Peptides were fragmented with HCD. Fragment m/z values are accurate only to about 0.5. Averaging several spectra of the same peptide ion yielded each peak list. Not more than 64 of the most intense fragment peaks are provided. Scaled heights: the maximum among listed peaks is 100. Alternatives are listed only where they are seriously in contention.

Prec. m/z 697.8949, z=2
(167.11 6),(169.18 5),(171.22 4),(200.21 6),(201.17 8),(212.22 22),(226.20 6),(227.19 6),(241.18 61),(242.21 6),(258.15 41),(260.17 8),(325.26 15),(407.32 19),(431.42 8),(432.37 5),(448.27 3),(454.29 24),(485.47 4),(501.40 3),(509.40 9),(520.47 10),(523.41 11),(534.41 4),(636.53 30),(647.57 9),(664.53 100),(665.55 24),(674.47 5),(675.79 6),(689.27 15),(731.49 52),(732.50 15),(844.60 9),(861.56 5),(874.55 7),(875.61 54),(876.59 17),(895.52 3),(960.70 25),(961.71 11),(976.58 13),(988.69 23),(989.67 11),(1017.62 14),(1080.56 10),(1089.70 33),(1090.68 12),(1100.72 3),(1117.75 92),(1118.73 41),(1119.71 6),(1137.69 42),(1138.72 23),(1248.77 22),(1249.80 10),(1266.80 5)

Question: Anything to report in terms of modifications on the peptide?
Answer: Nope.

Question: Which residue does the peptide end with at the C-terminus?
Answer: K = lysine.

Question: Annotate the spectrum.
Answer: y(3)+ at 407.32, y(4)+ at 520.47, y(6)+ at 731.49, y(7)+ at 844.60, y(10)+ at 1137.69, b(2)+ at 258.15, b(6)+ at 664.53, b(8)+ at 875.61, b(9)+ at 988.69, b(10)+ at 1117.75, b(11)+ at 1248.77, y(2)-H2O+ at 260.17, b(2)-NH3+ at 241.18, b(5)-NH3+ at 534.41, b(10)-NH3+ at 1100.72, a(5)+ at 523.41, a(6)+ at 636.53, a(9)+ at 960.70, a(10)+ at 1089.70, y(11)++ or b(6)-NH3+ at 647.57, parent-H2O++ at 689.27, b(6)+ isotope at 665.55, y(6)+ isotope at 732.50, b(8)+ isotope at 876.59, b(9)+ isotope at 989.67, b(10)+ isotope at 1118.73, y(10)+ isotope at 1138.72, b(11)+ isotope at 1249.80

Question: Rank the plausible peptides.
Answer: TRPPVIPNLEMK 99%

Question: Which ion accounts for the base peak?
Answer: m/z 664.53 is assigned as b(6)+, that is, the first 6 residues (TRPPVI), charge 1+.